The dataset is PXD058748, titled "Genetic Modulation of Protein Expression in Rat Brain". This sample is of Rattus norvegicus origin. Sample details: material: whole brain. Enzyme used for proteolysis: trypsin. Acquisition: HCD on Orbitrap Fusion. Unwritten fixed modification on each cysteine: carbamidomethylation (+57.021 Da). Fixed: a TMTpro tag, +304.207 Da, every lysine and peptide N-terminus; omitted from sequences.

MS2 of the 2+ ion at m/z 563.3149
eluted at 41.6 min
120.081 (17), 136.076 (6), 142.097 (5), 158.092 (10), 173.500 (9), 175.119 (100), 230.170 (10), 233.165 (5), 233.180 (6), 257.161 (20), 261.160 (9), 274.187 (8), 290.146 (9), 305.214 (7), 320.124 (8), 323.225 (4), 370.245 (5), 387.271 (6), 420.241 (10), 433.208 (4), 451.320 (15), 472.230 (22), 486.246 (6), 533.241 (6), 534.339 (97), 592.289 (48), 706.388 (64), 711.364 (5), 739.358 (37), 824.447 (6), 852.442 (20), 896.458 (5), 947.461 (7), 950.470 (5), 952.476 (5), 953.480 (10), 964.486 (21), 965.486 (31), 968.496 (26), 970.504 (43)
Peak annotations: 175.119 y_1 +R; 274.187 y_2 +V; 387.271 y_3 +L; 534.339 y_4 +F; 706.388 y_6 +GD; 420.241 b_1 +D; 592.289 b_3 +GD; 739.358 b_4 +F; 852.442 b_5 +L; 158.092 y_1-NH3; 257.161 y_2-NH3; 370.245 y_3-NH3; 711.364 a_4; 824.447 a_5; 233.165 internal FL-CO; 261.160 internal FL; 320.124 internal GDF; 433.208 internal GDFL; 120.081 immonium F; 305.214 tag ion
First choice: DGDFLVR
Chance of being right: 95%
PTMs: only the fixed ones; Precursor mass error: +0.2 ppm; Share of listed intensity explained: 66%; Bond coverage: 5 of 6; Order taken from the database: G2-D3